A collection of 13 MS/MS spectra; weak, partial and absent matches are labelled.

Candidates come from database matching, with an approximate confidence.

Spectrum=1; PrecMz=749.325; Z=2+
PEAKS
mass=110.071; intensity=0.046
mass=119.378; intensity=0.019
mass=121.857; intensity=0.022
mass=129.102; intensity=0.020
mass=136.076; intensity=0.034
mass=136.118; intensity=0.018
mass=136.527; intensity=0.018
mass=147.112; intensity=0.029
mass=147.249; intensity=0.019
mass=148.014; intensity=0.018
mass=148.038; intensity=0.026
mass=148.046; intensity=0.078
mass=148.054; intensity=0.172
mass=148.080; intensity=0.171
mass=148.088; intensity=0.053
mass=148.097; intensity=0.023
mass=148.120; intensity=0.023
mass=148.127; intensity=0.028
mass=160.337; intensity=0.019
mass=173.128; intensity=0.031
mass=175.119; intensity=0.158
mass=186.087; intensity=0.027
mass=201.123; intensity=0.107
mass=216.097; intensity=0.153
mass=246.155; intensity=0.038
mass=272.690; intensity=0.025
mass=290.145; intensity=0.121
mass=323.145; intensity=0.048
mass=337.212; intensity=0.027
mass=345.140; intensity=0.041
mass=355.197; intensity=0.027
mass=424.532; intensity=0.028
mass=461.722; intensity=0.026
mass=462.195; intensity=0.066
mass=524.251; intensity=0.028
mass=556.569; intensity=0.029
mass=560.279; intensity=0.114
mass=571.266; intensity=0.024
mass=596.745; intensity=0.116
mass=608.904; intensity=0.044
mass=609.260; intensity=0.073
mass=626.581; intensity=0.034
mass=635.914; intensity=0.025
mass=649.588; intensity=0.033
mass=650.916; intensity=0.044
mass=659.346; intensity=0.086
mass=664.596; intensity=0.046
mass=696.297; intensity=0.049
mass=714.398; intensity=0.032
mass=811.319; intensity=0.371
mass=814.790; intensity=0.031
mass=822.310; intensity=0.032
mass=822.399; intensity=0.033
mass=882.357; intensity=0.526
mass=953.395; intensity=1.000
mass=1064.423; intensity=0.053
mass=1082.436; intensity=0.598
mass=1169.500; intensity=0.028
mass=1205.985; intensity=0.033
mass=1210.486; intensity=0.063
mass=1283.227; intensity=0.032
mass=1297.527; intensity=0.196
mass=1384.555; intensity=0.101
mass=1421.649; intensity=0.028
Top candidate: LSSQEAAS[Formyl]SFGDDR
Match probability: 0.85
Could also be: something else 0.15
Intensity explained: 68%
Interpreted peaks: 175.119 -> y1, 290.145 -> y2, 462.195 -> y4, 609.260 -> y5, 696.297 -> y6, 811.319 -> y7, 882.357 -> y8, 953.395 -> y9, 1082.436 -> y10, 1210.486 -> y11, 1297.527 -> y12, 1384.555 -> y13, 201.123 -> b2, 1064.423 -> y10-H2O, 596.745 -> y11-H2O(2+), 173.128 -> a2, 216.097 -> int(SQ), 345.140 -> int(SQE)

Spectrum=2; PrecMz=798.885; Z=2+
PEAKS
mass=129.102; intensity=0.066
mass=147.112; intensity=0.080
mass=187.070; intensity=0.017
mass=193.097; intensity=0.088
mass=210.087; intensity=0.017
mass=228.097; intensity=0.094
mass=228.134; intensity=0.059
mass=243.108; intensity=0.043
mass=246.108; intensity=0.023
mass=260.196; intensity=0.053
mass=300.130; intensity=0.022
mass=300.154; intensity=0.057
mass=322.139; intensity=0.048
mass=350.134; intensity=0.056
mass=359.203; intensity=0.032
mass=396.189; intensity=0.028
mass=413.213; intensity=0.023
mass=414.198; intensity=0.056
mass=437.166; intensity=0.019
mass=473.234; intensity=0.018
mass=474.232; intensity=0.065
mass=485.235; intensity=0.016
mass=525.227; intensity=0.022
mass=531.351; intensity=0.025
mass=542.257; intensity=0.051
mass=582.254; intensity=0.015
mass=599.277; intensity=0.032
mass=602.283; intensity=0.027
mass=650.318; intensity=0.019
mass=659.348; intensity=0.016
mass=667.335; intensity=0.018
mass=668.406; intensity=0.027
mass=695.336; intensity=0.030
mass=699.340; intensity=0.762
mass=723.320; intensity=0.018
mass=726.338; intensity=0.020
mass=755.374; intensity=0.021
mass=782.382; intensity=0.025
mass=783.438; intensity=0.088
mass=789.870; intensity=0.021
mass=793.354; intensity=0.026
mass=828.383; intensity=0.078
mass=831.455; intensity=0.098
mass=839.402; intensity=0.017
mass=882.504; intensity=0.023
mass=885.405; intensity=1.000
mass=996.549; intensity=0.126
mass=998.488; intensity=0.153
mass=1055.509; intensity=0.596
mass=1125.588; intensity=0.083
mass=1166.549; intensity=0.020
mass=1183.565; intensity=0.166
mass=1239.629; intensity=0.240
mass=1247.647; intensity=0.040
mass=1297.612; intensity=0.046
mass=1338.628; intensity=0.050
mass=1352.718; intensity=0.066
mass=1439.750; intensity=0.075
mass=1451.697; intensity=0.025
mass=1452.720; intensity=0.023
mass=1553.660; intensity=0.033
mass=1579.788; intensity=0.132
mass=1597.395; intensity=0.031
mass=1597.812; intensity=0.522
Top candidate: ADLNQGIGEPQS[Formyl]PSR
Match probability: 0.85
Could also be: something else 0.15
Intensity explained: 58%
Interpreted peaks: 359.203 -> y3, 474.232 -> y4, 602.283 -> y5, 699.340 -> y6, 828.383 -> y7, 885.405 -> y8, 998.488 -> y9, 1055.509 -> y10, 1183.565 -> y11, 1297.612 -> y12, 187.070 -> b2, 300.154 -> b3, 414.198 -> b4, 542.257 -> b5, 599.277 -> b6, 1166.549 -> y11-NH3, 396.189 -> b4-H2O, 525.227 -> b5-NH3, 582.254 -> b6-NH3, 695.336 -> b7-NH3, 789.870 -> p-H2O(2+), 228.134 -> int(LN), 243.108 -> int(NQ), 300.130 -> int(NQG), 413.213 -> int(LNQG)

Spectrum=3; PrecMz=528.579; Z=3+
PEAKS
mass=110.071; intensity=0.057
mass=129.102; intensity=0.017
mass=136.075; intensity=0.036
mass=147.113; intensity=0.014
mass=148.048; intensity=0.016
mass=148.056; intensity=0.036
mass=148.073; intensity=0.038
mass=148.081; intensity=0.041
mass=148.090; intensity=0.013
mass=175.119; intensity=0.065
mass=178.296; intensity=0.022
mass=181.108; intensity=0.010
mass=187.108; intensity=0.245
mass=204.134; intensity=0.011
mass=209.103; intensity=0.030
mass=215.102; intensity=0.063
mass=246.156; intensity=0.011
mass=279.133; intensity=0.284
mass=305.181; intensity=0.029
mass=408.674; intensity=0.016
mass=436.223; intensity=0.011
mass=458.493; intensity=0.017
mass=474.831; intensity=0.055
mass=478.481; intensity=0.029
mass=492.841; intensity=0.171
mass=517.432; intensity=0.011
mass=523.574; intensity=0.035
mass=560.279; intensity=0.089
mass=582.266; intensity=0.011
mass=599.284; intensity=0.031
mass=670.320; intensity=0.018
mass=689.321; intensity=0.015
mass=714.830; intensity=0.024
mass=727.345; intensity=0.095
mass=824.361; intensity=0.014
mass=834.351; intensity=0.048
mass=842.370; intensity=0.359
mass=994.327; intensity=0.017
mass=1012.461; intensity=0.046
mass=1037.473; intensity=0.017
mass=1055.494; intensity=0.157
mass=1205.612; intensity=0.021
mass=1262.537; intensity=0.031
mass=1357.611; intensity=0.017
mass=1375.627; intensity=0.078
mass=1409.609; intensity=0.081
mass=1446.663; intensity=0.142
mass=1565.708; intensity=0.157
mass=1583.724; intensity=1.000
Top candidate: not identified

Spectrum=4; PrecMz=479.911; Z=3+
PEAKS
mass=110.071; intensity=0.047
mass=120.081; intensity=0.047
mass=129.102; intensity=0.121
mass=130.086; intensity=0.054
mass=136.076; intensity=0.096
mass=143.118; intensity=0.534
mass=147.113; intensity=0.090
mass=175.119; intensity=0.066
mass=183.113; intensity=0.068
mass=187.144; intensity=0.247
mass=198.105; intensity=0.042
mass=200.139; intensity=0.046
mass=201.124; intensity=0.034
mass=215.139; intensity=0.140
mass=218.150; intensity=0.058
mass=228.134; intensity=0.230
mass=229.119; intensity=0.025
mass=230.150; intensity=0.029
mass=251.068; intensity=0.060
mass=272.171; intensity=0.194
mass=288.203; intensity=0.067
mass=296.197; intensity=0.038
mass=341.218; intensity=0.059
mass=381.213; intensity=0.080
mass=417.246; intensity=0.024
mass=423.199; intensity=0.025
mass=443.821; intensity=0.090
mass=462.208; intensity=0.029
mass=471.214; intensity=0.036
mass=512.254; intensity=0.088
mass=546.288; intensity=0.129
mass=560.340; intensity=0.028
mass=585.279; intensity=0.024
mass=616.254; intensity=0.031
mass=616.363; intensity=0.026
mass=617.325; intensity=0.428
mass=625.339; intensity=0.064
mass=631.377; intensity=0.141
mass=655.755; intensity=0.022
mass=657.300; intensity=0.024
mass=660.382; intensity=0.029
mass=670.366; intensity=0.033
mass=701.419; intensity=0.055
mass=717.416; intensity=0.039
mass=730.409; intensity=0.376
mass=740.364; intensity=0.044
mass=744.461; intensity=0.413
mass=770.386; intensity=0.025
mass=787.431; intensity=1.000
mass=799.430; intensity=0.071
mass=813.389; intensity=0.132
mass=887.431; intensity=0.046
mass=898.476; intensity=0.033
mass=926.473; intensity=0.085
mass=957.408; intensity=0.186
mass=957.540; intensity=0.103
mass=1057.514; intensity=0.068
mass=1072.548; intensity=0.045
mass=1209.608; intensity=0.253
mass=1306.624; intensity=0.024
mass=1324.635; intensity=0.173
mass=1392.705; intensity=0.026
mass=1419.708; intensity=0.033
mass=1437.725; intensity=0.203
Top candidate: LDH[Carbamidomethyl]KFDLMYAK
Match probability: 0.60
Could also be: LDHK[Carbamidomethyl]FDLMYAK 0.15; something else 0.25
Positional isomers that this scan does not fully resolve.
Interpreted peaks (top candidate): 147.113 -> y1, 218.150 -> y2, 381.213 -> y3, 512.254 -> y4, 625.339 -> y5, 740.364 -> y6, 887.431 -> y7, 1209.608 -> y9, 1324.635 -> y10, 229.119 -> b2, 423.199 -> b3, 813.389 -> b6, 926.473 -> b7, 1057.514 -> b8, 129.102 -> y1-H2O, 130.086 -> y1-NH3, 200.139 -> y2-H2O, 1306.624 -> y10-H2O, 201.124 -> a2, 898.476 -> a7, 1437.725 -> p, 585.279 -> int(DH[Carbamidomethyl]KF), 110.071 -> imm(H), 120.081 -> imm(F), 136.076 -> imm(Y)

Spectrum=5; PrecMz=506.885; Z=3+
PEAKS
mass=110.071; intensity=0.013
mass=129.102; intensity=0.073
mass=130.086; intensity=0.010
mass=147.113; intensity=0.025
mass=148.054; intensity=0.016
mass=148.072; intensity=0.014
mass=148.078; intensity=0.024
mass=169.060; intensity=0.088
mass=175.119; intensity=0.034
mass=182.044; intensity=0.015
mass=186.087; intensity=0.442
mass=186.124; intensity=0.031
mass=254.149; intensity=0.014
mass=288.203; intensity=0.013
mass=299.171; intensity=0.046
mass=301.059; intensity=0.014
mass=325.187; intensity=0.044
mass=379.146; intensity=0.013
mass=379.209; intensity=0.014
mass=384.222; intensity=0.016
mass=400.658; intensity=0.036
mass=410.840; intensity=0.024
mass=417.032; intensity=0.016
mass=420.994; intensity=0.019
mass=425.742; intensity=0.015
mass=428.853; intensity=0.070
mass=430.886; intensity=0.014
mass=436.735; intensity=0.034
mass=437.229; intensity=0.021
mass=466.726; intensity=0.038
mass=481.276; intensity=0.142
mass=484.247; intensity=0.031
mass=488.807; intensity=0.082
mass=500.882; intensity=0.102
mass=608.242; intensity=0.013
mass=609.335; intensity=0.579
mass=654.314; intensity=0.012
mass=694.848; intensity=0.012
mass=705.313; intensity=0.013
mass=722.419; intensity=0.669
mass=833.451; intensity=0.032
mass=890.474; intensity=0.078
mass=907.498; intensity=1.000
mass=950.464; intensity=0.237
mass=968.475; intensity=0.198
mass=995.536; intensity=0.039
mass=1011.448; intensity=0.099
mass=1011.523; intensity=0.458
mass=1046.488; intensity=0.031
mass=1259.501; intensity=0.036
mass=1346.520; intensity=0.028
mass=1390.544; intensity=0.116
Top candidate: KMKDTDSEEEIR, carrying a calcium ion in place of two protons (+37.947 Da) at an undetermined site
Match probability: 0.40
Could also be: something else 0.60
Interpreted peaks: 175.119 -> y1, 288.203 -> y2, 400.658 -> y6(2+), 1259.501 -> y10, 1390.544 -> y11, 500.882 -> p-H2O(3+)

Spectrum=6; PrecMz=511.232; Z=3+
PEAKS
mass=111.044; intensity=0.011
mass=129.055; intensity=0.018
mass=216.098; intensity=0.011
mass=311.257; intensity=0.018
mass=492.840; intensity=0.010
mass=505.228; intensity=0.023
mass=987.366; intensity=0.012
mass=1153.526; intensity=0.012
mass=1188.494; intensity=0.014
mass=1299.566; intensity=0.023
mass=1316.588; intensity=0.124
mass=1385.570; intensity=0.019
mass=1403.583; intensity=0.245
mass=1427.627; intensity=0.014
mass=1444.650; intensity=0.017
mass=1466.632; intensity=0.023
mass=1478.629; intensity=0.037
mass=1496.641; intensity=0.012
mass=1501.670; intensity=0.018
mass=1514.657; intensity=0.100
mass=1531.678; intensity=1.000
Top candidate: SQYEQLAEQNRK + a calcium ion in place of two protons (+37.947 Da) (site open)
Match probability: 0.40
Could also be: something else 0.60
Interpreted peaks: 1153.526 -> y9, 1316.588 -> y10, 1444.650 -> y11, 216.098 -> b2, 987.366 -> b8, 1385.570 -> b11, 1299.566 -> y10-NH3, 1427.627 -> y11-NH3, 505.228 -> p-H2O(3+), 1531.678 -> p

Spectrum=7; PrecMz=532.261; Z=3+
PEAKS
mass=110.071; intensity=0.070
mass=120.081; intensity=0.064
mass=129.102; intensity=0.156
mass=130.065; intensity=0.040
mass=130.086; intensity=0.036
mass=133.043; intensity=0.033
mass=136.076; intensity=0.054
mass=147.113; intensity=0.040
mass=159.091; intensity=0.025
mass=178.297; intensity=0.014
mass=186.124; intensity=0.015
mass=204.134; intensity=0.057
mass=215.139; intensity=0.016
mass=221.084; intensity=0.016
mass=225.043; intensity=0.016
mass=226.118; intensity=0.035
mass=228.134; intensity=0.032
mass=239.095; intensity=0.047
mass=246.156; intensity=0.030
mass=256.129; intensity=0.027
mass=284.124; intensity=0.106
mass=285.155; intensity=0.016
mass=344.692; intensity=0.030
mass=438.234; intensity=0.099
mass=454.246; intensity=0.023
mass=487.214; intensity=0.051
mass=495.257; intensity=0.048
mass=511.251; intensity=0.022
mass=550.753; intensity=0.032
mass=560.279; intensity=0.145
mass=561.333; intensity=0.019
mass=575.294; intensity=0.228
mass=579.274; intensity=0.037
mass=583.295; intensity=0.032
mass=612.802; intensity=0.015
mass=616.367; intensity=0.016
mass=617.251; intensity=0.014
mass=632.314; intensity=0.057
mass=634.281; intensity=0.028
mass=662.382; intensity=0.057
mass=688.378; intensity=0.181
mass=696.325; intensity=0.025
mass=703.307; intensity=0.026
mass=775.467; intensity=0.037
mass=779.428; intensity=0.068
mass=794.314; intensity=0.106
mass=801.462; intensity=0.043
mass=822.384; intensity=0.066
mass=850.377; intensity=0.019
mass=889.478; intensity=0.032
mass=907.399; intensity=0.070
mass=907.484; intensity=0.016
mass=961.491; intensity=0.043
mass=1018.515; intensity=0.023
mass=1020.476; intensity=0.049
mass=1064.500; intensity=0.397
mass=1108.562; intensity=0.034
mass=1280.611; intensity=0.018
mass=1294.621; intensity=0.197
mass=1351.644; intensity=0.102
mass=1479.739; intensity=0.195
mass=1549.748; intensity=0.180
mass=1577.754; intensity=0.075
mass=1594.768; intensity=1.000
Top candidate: DKAD[Carbamidomethyl]FC[Carbamidomethyl]IIHYAGK
Match probability: 0.35
Could also be: [Carbamidomethyl]-DKADFC[Carbamidomethyl]IIHYAGK 0.25; DK[Carbamidomethyl]ADFC[Carbamidomethyl]IIHYAGK 0.15; D[Carbamidomethyl]KADFC[Carbamidomethyl]IIHYAGK 0.10
Positional isomers that this scan does not fully resolve.
Interpreted peaks (top candidate): 147.113 -> y1, 204.134 -> y2, 438.234 -> y4, 575.294 -> y5, 688.378 -> y6, 344.692 -> y6(2+), 801.462 -> y7, 961.491 -> y8, 1108.562 -> y9, 1280.611 -> y10, 1351.644 -> y11, 1479.739 -> y12, 487.214 -> b4, 634.281 -> b5, 794.314 -> b6, 907.399 -> b7, 1020.476 -> b8, 579.274 -> b9(2+), 696.325 -> b11(2+), 129.102 -> y1-H2O, 130.086 -> y1-NH3, 186.124 -> y2-H2O, 226.118 -> b2-H2O, 617.251 -> b5-NH3, 1594.768 -> p, 110.071 -> imm(H), 120.081 -> imm(F), 133.043 -> imm(C(cam)), 136.076 -> imm(Y)

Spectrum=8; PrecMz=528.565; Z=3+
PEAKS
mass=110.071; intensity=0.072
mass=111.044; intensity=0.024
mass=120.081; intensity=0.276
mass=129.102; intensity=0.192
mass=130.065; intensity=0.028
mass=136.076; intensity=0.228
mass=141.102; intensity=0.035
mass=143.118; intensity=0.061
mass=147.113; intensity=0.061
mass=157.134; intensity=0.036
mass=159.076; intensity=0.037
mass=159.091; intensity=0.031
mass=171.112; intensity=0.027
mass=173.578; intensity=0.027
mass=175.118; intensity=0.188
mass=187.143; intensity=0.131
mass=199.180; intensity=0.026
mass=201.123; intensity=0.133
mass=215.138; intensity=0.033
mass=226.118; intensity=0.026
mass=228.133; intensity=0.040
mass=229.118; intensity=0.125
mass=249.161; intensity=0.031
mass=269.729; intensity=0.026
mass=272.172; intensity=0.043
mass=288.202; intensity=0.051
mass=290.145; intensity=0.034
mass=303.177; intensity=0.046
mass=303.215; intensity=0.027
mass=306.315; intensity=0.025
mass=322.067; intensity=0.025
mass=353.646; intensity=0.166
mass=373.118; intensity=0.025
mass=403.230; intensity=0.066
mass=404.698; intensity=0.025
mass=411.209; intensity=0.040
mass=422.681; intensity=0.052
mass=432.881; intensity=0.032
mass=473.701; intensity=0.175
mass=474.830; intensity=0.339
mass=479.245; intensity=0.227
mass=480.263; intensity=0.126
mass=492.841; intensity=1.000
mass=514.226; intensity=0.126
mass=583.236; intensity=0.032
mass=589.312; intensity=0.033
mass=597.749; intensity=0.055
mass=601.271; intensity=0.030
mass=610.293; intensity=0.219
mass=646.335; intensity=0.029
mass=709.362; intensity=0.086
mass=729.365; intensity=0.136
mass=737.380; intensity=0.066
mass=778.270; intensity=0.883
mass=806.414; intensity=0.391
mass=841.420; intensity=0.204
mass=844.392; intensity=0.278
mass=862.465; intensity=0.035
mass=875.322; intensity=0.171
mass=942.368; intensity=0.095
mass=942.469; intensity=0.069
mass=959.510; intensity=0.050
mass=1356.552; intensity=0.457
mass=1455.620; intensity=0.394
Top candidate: GAVYSFDPVGSYQR and a calcium ion in place of two protons (+37.947 Da), position not fixed by the fragments
Match probability: 0.90
Could also be: none
Interpreted peaks: 175.118 -> y1, 303.177 -> y2, 610.293 -> y5, 709.362 -> y6, 806.414 -> y7, 1356.552 -> y11, 1455.620 -> y12, 228.133 -> b3, 778.270 -> b7, 875.322 -> b8, 942.368 -> y8-NH3, 143.118 -> int(AV-CO), 171.112 -> int(AV), 120.081 -> imm(F), 136.076 -> imm(Y)

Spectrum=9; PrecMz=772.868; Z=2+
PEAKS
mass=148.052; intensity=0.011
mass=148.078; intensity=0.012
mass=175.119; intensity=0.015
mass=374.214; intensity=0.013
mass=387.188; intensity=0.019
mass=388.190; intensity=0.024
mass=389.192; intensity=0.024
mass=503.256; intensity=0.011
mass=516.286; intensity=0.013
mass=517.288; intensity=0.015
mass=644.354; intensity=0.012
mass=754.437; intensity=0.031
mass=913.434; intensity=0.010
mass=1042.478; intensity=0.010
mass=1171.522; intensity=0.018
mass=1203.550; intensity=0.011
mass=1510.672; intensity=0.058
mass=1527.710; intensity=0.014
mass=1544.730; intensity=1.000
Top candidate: [Carbamidomethyl]-RQLEEAEEEAQR
Match probability: 0.35
Could also be: something else 0.65
Interpreted peaks: 175.119 -> y1, 374.214 -> y3, 503.256 -> y4, 1203.550 -> y10, 913.434 -> b7, 1042.478 -> b8, 1171.522 -> b9, 1544.730 -> p

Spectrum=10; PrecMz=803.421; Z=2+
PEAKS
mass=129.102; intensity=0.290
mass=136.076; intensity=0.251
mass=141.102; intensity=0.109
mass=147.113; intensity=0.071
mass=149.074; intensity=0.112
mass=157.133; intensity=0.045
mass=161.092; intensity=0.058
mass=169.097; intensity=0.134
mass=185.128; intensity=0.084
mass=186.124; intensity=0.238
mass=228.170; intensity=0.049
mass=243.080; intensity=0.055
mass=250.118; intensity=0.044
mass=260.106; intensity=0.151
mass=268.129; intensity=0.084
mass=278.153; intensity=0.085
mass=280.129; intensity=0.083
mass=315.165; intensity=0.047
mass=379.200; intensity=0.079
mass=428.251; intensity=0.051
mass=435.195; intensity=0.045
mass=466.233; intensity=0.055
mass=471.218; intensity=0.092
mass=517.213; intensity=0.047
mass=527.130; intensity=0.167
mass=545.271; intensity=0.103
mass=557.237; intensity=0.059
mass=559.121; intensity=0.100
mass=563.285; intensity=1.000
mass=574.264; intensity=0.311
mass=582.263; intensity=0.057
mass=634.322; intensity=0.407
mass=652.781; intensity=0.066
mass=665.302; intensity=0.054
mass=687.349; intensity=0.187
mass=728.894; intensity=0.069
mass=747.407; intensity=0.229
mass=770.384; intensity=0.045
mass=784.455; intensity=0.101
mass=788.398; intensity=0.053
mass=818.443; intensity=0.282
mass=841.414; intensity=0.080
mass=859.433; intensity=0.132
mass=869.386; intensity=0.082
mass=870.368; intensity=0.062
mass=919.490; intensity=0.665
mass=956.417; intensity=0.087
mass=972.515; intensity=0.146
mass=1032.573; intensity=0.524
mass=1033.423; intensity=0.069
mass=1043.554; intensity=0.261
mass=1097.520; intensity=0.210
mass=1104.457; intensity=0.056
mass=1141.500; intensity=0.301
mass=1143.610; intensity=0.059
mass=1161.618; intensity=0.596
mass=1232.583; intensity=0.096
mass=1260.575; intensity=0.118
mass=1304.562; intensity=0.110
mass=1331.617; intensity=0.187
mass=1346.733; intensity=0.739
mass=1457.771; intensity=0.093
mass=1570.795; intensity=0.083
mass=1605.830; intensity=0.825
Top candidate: MQK[Carbamidomethyl]EITALAPSTMK
Match probability: 0.90
Could also be: none
Intensity explained: 72%
Interpreted peaks: 147.113 -> y1, 278.153 -> y2, 379.200 -> y3, 466.233 -> y4, 563.285 -> y5, 634.322 -> y6, 747.407 -> y7, 818.443 -> y8, 919.490 -> y9, 1032.573 -> y10, 1161.618 -> y11, 1346.733 -> y12, 260.106 -> b2, 574.264 -> b4, 687.349 -> b5, 788.398 -> b6, 859.433 -> b7, 972.515 -> b8, 1043.554 -> b9, 129.102 -> y1-H2O, 545.271 -> y5-H2O, 1143.610 -> y11-H2O, 1457.771 -> y13-NH3, 728.894 -> y13-H2O(2+), 243.080 -> b2-NH3, 557.237 -> b4-NH3, 770.384 -> b6-H2O, 1605.830 -> p, 141.102 -> int(AP-CO), 157.133 -> int(AL-CO), 169.097 -> int(AP), 185.128 -> int(AL), 315.165 -> int(K[Carbamidomethyl]E), 428.251 -> int(K[Carbamidomethyl]EI)

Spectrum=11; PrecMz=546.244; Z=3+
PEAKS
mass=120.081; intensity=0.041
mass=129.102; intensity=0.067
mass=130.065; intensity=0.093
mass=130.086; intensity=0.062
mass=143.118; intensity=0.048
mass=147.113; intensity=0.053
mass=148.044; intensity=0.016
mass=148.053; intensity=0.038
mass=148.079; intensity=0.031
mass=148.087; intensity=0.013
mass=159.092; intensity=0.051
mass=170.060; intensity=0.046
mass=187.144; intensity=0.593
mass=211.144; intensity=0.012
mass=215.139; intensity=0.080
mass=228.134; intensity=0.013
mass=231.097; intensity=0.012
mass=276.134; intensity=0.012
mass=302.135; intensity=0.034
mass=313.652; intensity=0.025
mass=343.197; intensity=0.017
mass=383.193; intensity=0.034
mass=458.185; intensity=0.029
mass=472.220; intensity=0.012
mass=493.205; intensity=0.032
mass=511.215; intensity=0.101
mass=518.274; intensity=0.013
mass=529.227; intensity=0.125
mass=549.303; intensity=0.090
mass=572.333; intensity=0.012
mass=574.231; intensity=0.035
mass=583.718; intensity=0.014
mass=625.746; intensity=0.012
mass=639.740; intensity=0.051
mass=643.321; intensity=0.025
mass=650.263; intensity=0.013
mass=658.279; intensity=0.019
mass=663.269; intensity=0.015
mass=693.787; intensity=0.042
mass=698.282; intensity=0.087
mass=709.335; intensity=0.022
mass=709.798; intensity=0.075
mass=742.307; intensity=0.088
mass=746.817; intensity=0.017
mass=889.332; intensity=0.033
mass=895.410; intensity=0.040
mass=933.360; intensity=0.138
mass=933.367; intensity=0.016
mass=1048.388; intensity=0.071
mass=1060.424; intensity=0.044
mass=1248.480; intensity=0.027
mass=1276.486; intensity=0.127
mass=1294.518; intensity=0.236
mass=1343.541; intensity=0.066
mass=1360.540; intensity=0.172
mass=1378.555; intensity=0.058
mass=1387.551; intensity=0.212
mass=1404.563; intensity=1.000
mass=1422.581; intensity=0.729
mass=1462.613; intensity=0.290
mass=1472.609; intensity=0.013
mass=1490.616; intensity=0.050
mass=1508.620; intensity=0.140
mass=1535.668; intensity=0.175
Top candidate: TIQFVDWC[Carbamidomethyl]PTGFK and a calcium ion in place of two protons (+37.947 Da), position not fixed by the fragments
Match probability: 0.90
Could also be: none
Interpreted peaks: 147.113 -> y1, 549.303 -> y5, 709.335 -> y6, 895.410 -> y7, 1048.388 -> y8, 574.231 -> y9(2+), 1294.518 -> y10, 1422.581 -> y11, 1535.668 -> y12, 215.139 -> b2, 343.197 -> b3, 742.307 -> b6, 1343.541 -> b11, 1490.616 -> b12, 129.102 -> y1-H2O, 130.086 -> y1-NH3, 1404.563 -> y11-H2O, 1472.609 -> b12-H2O, 187.144 -> a2, 1462.613 -> a12, 276.134 -> int(QF), 120.081 -> imm(F), 159.092 -> imm(W)

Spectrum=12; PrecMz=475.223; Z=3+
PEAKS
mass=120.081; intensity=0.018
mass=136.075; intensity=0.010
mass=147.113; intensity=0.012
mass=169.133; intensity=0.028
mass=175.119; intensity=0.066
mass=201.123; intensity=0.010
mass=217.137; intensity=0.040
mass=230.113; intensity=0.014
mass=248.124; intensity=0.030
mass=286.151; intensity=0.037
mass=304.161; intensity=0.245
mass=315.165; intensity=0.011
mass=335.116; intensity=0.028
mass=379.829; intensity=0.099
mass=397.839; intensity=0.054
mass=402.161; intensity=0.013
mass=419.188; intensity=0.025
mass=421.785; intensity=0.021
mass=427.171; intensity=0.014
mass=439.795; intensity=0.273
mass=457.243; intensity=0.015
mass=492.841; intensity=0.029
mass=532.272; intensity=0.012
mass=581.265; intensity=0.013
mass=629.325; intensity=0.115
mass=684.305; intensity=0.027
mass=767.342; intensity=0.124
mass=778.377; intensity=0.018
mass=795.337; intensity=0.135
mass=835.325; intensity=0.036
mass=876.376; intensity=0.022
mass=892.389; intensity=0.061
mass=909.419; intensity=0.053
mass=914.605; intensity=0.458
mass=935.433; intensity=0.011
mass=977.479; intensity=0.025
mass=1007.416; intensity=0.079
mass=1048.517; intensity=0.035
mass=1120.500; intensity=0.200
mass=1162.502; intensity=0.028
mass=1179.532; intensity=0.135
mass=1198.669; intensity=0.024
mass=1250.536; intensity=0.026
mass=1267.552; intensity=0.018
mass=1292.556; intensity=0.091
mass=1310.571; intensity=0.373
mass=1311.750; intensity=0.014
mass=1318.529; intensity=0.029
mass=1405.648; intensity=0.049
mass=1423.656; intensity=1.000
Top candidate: IMNVIGEPIDER with a calcium ion in place of two protons (+37.947 Da); the site is not settled
Match probability: 0.90
Could also be: none
Interpreted peaks: 175.119 -> y1, 304.161 -> y2, 419.188 -> y3, 532.272 -> y4, 629.325 -> y5, 315.165 -> y5(2+), 427.171 -> y7(2+), 1179.532 -> y10, 1310.571 -> y11, 795.337 -> b7, 892.389 -> b8, 1120.500 -> b10, 286.151 -> y2-H2O, 402.161 -> y3-NH3, 835.325 -> y7-H2O, 1162.502 -> y10-NH3, 581.265 -> y10-H2O(2+), 1292.556 -> y11-H2O, 217.137 -> a2, 767.342 -> a7, 1423.656 -> p

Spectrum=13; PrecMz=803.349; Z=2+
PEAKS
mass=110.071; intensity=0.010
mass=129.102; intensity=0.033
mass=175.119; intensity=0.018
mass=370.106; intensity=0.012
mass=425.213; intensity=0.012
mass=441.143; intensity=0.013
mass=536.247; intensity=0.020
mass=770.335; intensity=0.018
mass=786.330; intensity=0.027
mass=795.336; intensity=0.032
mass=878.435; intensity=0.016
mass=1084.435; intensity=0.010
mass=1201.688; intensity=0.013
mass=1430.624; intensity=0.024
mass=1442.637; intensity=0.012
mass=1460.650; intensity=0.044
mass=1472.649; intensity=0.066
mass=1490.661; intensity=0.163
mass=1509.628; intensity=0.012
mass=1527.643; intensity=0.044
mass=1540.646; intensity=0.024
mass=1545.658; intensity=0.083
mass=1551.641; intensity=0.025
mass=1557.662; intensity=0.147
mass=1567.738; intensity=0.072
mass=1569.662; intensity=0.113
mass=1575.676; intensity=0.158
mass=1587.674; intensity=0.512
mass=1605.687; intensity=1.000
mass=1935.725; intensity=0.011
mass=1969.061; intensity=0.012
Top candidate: unknown

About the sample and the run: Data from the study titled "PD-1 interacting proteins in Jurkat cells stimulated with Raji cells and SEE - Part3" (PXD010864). Sample organism: Homo sapiens. Proteolytic enzyme: trypsin. Measured on Orbitrap Fusion Lumos. Fragments with a clear isotope pattern were recalculated as singly charged ions.